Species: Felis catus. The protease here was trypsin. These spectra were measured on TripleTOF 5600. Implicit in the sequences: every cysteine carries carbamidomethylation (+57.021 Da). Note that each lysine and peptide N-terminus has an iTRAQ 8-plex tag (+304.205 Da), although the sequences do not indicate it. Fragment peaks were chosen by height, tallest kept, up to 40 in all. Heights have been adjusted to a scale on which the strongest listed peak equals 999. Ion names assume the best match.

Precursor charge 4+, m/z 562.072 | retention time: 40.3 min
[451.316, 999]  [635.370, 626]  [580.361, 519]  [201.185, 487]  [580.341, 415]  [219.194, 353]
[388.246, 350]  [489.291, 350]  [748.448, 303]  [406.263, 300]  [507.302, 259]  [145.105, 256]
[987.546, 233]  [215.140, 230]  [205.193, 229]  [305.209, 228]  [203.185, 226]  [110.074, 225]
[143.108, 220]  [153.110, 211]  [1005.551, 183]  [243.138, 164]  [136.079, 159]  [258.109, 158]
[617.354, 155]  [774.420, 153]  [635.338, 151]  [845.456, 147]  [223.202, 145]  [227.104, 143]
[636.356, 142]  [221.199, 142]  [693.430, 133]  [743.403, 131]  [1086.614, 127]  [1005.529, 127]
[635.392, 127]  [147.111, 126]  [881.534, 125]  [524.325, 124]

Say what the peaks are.
451.316: y1 | 580.361: y2 | 881.534: y5 | 406.263: b1 | 507.302: b2 | 635.370: b3 | 748.448: b4 | 489.291: b2-H2O | 617.354: b3-H2O | 1005.551: b7-H2O

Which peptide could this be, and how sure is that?
TTQLTSSVLESTLEK (very high)

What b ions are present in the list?
b1, b2, b3 and b4.

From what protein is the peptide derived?
PROP1-like PPR domain-containing protein (LRPPRC, A0ABI7XU63), residues 666 to 680.